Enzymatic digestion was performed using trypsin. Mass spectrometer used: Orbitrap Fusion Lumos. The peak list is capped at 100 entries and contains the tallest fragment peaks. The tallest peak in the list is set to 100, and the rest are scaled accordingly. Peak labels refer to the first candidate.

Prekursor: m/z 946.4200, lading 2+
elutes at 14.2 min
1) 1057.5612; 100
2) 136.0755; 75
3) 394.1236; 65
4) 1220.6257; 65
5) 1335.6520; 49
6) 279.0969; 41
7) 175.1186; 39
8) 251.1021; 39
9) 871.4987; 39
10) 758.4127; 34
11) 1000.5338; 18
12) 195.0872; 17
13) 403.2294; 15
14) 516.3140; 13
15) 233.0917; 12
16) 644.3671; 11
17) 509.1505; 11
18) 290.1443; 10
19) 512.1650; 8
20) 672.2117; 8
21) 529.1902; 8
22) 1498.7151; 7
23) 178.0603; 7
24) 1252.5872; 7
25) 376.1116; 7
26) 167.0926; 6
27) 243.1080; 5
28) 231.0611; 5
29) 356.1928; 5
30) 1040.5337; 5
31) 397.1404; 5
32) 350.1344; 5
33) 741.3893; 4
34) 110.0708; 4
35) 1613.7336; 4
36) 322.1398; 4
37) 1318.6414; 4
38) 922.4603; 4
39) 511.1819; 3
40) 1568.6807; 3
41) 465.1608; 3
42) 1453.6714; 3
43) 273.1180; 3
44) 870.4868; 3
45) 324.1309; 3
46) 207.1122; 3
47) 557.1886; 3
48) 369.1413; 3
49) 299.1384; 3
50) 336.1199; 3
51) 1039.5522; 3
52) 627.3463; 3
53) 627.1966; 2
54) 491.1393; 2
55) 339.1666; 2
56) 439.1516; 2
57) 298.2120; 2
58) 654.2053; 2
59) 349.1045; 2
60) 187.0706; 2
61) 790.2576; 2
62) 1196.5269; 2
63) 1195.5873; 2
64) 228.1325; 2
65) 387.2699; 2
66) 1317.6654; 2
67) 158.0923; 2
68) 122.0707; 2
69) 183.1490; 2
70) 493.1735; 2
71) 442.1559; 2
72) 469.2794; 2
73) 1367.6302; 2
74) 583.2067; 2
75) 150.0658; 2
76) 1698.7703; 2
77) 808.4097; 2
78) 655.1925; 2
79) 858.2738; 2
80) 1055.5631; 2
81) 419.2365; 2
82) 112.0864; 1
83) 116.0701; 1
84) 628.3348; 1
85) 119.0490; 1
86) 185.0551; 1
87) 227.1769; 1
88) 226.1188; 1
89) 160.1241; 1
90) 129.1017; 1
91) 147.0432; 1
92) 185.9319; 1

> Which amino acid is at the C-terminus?
Residue: arginine (R).

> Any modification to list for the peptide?
Modifications to report: none.

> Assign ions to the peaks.
112.0864 -> immonium R-NH3 | 136.0755 -> immonium Y | 158.0923 -> y1-NH3+ | 175.1186 -> y1+ | 187.0706 -> GE internal | 227.1769 -> LL internal | 228.1325 -> IN internal | 231.0611 -> DD internal | 243.1080 -> NQ internal | 251.1021 -> a2+ | 273.1180 -> y2-NH3+ | 279.0969 -> b2+ | 290.1443 -> y2+ | 336.1199 -> DYG internal | 350.1344 -> YGE internal | 356.1928 -> INQ internal | 376.1116 -> b3-H2O+ | 394.1236 -> b3+ | 403.2294 -> y3+ | 465.1608 -> DYGE internal | 469.2794 -> INQL internal | 509.1505 -> DDYD internal | 516.3140 -> y4+ | 529.1902 -> a4+ | 557.1886 -> b4+ | 627.3463 -> y5-NH3+ | 644.3671 -> y5+ | 654.2053 -> b5-H2O+ | 672.2117 -> b5+ | 741.3893 -> y6-NH3+ | 758.4127 -> y6+ | 871.4987 -> y7+ | 1000.5338 -> y8+ | 1039.5522 -> y9-H2O+ | 1040.5337 -> y9-NH3+ | 1057.5612 -> y9+ | 1220.6257 -> y10+ | 1335.6520 -> y11+ | 1498.7151 -> y12+ | 1613.7336 -> y13+

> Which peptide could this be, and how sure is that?
YDDYDYGEINQLLDR
Conf.: high, 99%

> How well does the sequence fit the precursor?
Error in ppm: -0.9 (calculated m/z 946.4209).

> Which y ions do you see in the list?
y1, y2, y3, y4, y5, y6, y7, y8, y9, y10, y11, y12 and y13.

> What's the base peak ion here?
m/z 1057.5612 is y9+: the last 9 residues (GEINQLLDR), charge 1+.